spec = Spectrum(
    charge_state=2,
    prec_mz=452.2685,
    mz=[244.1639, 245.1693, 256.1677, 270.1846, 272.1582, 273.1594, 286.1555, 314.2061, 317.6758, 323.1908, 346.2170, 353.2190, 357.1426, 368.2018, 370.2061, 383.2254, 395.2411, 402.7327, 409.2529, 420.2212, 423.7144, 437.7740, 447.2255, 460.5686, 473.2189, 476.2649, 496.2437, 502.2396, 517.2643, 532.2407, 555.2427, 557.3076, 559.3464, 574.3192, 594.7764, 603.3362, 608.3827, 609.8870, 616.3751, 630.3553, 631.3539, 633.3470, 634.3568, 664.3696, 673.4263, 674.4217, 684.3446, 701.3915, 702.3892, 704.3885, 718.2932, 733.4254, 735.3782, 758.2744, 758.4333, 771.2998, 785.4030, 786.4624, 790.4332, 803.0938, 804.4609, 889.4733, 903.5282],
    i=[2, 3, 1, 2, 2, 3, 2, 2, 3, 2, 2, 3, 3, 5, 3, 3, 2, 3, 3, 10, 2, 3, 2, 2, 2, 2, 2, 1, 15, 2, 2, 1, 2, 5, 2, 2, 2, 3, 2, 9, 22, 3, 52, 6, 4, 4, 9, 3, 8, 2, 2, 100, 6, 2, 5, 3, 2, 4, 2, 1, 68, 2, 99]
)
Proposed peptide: VAVK[hydroxyisobutyryl]C[Carbamidomethyl]IK [weak, 45%] or VAVK[hydroxyisobutyryl]C[Carbamidomethyl]LK [weak, 45%]
These differ only by I and L, which have the same mass.
Peak assignments (top candidate):
270.1846 → b3
314.2061 → int(VK[hydroxyisobutyryl])
370.2061 → b6-18(2+)
402.7327 → y6(2+)
420.2212 → y3
634.3568 → y4
733.4254 → y5
804.4609 → y6
903.5282 → parent

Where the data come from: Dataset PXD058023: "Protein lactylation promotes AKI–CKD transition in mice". The origin of the sample is Mus musculus. The peptides result from digestion with trypsin. MS instrument: timsTOF Pro. The software merged each recognised isotope cluster into one peak at charge 1.